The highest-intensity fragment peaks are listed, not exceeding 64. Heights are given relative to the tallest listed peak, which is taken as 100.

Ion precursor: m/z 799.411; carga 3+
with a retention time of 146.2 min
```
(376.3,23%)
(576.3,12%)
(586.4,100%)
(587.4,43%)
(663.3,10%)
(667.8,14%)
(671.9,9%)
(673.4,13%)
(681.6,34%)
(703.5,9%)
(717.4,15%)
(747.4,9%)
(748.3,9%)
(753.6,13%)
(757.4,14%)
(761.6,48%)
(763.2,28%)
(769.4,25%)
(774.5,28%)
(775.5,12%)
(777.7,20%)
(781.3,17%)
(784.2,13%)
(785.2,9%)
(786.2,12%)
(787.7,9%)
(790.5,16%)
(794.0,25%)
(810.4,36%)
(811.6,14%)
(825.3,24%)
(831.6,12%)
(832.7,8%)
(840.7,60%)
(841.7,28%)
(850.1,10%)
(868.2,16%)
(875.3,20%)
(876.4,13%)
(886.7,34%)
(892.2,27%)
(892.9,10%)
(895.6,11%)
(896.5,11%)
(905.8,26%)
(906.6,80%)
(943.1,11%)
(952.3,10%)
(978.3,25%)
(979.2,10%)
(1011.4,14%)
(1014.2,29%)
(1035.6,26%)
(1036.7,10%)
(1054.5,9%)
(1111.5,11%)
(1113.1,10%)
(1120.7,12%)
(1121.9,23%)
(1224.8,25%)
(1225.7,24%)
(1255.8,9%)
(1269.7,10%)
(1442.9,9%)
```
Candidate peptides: {"[+229.1629]-C[+57.0215]C[+57.0215]LFPFGLHC[+57.0215]TGMPIK[+229.1629]": "almost certain"}
Chemical formula: C102[13C]8H172N24[15N]2O25S4 | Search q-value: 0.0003 | Protein: Leucine--tRNA ligase, cytoplasmic (LARS1, Q9P2J5) | Residues whose order the peaks leave open: C1-L3, P5-F6, P14-I15
Annotated peaks: y1 376.3, y3 586.4, y3 iso1 587.4, b3 663.3, y10²⁺ 671.9, b9²⁺ 681.6, y4 717.4, y5-NH3 757.4, b10²⁺ 761.6, y5 774.5, y5 iso1 775.5, y12²⁺ 794.0, b4 810.4, b12-H2O²⁺ 831.6, b12²⁺ 840.7, y7 1035.6, y7 iso1 1036.7, b6 1054.5, b7 1111.5, b8 1224.8, b8 iso1 1225.7

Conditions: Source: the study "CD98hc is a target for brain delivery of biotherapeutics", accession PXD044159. The sample was taken from Homo sapiens. The protease here was trypsin. For these measurements the instrument was Orbitrap Fusion and fragmentation was done by CID. Fragments were measured at unit resolution, so match them within 0.5 m/z.